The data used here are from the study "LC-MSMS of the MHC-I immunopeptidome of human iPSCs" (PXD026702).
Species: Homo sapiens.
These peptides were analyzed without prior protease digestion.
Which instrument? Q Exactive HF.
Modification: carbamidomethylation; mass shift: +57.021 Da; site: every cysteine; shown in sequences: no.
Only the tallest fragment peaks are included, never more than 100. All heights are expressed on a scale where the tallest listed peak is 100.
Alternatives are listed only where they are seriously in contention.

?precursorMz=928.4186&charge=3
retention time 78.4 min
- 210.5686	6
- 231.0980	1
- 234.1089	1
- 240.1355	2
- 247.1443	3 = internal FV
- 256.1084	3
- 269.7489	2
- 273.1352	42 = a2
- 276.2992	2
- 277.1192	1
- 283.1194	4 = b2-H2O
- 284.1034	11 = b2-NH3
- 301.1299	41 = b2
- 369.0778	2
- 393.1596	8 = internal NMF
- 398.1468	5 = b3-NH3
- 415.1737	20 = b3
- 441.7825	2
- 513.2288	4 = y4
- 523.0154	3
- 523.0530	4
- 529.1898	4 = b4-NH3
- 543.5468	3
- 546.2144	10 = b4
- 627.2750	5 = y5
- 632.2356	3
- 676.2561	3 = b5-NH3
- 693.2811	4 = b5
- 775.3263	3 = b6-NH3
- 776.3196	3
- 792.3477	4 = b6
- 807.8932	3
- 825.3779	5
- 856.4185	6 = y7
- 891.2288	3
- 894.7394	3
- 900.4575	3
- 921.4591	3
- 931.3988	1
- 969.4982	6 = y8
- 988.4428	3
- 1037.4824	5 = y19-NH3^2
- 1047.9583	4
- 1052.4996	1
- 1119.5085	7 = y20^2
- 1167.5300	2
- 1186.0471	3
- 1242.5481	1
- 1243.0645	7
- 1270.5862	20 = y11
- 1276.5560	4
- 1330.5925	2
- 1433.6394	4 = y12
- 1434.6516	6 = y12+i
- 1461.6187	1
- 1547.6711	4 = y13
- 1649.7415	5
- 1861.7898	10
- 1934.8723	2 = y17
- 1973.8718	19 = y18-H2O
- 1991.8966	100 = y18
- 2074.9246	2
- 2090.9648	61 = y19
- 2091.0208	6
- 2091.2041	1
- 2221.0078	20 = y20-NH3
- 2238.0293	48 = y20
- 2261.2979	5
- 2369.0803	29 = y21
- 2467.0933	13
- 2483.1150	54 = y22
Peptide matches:
1. NWNMFVGSQATNYGEDLTKNHDEL (0.99)
Formula: C120H175N33O42S | Calculated monoisotopic mass: 2782.2293 Da | Precursor error: +1.7 ppm | Matched intensity: 81% | Cleavages seen: 13 of 23 | Organism: Homo sapiens | Order taken from the database: N1-W2, S8-T11, G14-D16, T18-K19, H21-L24